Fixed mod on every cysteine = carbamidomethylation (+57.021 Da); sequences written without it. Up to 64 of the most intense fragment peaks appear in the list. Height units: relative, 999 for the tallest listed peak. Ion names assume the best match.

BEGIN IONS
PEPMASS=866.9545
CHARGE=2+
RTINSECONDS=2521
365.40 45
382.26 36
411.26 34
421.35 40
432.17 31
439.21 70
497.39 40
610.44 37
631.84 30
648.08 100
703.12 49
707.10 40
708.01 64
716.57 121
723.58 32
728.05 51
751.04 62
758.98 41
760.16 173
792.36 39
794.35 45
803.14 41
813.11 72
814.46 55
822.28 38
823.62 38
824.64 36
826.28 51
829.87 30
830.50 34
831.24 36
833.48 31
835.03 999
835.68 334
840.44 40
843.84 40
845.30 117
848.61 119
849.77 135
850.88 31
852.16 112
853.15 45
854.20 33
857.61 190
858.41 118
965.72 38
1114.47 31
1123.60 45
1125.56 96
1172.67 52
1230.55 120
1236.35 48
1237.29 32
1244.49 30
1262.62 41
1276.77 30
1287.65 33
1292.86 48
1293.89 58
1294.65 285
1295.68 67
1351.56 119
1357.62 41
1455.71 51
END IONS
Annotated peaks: {"y3 +QTK[Label:13C(6)]": 382.26, "y4 +D": 497.39, "y5 +L": 610.44, "y6 +L": 723.58, "y7 +A": 794.35, "y11": 1294.65, "y11(2+)": 648.08, "y12(2+) +H": 716.57, "y13(2+) +S": 760.16, "b4": 439.21, "b7 +PQQ": 792.36, "b10 +M[Oxidation]AL": 1123.60, "b12 +LD": 1351.56, "y11-H2O": 1276.77, "a4": 411.26, "precursor-H2O(2+)": 857.61, "y11 isotope": 1295.68}
ID: TLSHPQQM[Oxidation]ALLDQTK[Label:13C(6)]
Confidence in the match: 99%
Modified residues: oxidation on M8 and a heavy SILAC label on K15
Share of listed intensity explained: 28%
Backbone bonds with an ion: 9 of 14
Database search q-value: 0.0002
Taxon: Mus musculus
Neutral mass: 1731.894 Da
Stretches of unproven order: T1-L2, P5-Q7, Q13-K15

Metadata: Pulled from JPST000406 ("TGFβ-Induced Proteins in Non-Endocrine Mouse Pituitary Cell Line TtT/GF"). Source species: Mus musculus. Experimental condition: strain: TtT/GF; material: cultured cells; silac mix: vehicle (light) and TGFβ (heavy); fraction: fraction 14. The proteins underwent trypsin digestion. The peptides were measured on LTQ Orbitrap. The fragment scans are low resolution (about ±0.5 m/z).